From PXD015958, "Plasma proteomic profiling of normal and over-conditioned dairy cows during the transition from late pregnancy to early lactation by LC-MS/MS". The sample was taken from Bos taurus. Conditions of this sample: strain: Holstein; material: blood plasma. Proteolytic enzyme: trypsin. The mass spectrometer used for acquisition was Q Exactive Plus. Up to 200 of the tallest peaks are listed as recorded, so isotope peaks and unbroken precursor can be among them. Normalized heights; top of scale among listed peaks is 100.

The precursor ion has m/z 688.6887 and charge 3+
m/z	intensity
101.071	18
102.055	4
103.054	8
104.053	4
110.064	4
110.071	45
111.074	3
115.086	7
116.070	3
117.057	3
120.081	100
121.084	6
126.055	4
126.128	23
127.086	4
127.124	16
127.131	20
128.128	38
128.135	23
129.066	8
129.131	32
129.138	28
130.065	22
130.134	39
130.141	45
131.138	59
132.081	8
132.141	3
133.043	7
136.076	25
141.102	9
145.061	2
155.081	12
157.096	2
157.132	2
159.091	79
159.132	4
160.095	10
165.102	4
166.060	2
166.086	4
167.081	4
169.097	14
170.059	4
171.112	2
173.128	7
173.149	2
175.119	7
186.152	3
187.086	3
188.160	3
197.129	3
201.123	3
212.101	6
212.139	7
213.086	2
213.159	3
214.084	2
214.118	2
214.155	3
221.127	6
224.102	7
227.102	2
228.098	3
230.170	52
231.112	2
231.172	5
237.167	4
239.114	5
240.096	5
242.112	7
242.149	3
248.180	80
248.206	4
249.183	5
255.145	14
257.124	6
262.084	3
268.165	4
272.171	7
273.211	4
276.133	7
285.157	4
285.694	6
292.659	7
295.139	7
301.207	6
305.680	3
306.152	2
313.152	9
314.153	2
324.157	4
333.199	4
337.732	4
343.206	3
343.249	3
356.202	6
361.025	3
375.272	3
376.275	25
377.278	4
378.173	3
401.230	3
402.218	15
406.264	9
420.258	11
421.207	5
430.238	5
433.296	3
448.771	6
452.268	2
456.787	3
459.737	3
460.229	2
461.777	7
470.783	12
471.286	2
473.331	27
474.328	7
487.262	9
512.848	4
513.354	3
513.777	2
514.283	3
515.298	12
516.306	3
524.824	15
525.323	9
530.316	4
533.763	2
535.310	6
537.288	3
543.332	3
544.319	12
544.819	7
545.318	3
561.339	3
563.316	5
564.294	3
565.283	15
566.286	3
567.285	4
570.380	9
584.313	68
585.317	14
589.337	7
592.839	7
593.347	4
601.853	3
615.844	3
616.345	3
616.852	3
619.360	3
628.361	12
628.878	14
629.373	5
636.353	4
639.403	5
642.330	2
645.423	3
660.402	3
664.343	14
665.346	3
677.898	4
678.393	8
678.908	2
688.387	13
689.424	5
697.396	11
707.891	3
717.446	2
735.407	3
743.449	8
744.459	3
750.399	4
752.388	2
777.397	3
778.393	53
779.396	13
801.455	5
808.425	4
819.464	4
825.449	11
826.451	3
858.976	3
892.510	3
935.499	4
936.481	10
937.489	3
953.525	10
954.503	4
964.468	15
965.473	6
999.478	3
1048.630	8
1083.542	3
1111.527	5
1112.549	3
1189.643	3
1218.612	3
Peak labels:
* 175.119 = y1+
* 272.171 = y2+
* 343.206 = y3+
* 430.238 = y4+
* 487.262 = y5+
* 584.313 = y6+
* 292.659 = y6++
* 697.396 = y7+
* 825.449 = y8+
* 953.525 = y9+
* 750.399 = y13++
* 402.218 = b2+
* 565.283 = b3+
* 664.343 = b4+
* 778.393 = b5+
* 964.468 = b6+
* 1111.527 = b7+
* 255.145 = y2-NH3+
* 567.285 = y6-NH3+
* 808.425 = y8-NH3+
* 935.499 = y9-H2O+
* 936.481 = y9-NH3+
* 1083.542 = y10-NH3+
* 537.288 = a3+
* 636.353 = a4+
* 127.086 = internal-PG-CO
* 141.102 = internal-AP-CO
* 145.061 = internal-GS
* 155.081 = internal-PG
* 169.097 = internal-AP
* 214.118 = internal-VN
* 214.155 = internal-QI-CO
* 224.102 = internal-PGS-H2O
* 242.112 = internal-PGS
* 242.149 = internal-QI
* 257.124 = internal-QQ
* 268.165 = internal-IPG
* 276.133 = internal-FQ
* 313.152 = internal-PGSA
* 101.071 = Q immonium
* 120.081 = F immonium
* 136.076 = Y immonium
* 159.091 = W immonium
* 230.170 = cleaved tag
* 126.128 = reporter
* 127.124 = reporter
* 127.131 = reporter
* 128.128 = reporter
* 128.135 = reporter
* 129.131 = reporter
* 129.138 = reporter
* 130.134 = reporter
* 130.141 = reporter
* 131.138 = reporter
* 121.084 = F immonium iso1
* 132.141 = reporter iso1
* 160.095 = W immonium iso1
* 231.172 = cleaved tag iso1
* 314.153 = internal-PGSA iso1
* 566.286 = b3+ iso1
* 585.317 = y6+ iso1
* 665.346 = b4+ iso1
* 779.396 = b5+ iso1
* 826.451 = y8+ iso1
* 937.489 = y9-NH3+ iso1
* 965.473 = b6+ iso1
Leading candidate: (tmt)-GN(deam)YVNWFQQIPGSAPR
How sure: firm
Modified residues: a TMT 6/10/11-plex tag on the N-terminus and deamidation on N2 | Chemical formula: C92[13C]4H139N24[15N]O26 | Precursor error: +0.7 ppm | Explained intensity: 57% | Bond coverage: 14 of 15 | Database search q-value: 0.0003